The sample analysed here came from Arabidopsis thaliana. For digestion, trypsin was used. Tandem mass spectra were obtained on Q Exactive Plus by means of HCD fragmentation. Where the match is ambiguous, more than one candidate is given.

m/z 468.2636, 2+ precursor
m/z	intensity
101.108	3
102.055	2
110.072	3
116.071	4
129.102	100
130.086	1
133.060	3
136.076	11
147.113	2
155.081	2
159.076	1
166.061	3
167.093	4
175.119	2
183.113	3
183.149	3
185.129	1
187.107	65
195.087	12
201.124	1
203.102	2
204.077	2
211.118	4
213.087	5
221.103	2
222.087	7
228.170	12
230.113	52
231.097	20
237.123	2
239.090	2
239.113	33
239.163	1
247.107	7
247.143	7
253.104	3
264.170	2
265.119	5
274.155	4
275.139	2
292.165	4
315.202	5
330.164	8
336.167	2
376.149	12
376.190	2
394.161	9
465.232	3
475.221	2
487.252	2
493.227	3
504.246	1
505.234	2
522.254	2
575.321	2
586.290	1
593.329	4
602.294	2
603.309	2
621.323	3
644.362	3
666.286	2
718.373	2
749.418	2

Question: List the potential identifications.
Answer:
1) KYTEVKPA (strong, 90%)

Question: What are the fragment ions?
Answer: 101.11 (a1), 102.06 (immonium E), 136.08 (immonium Y), 187.11 (y2), 264.17 (a2), 274.16 (b2-H2O), 275.14 (b2-NH3), 292.17 (b2), 315.20 (y3), 330.16 (TEV internal), 376.15 (YTE-H2O internal), 376.19 (b3-NH3), 394.16 (YTE internal), 493.23 (YTEV internal), 504.25 (b4-H2O), 522.25 (b4), 593.33 (a5), 603.31 (b5-H2O), 621.32 (b5), 644.36 (y6), 749.42 (b6)

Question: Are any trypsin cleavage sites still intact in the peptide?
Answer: The missed-cleavage count is 1, with no cut after K1.

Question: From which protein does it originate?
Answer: 5-methyltetrahydropteroyltriglutamate--homocysteine methyltransferase 1 (MS1, O50008), residues 739 to 746 (shared; other genes: 4).

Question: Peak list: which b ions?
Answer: b2, b4, b5 and b6.

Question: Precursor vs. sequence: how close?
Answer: The error is +0.3 ppm, given a calculated m/z of 468.2635.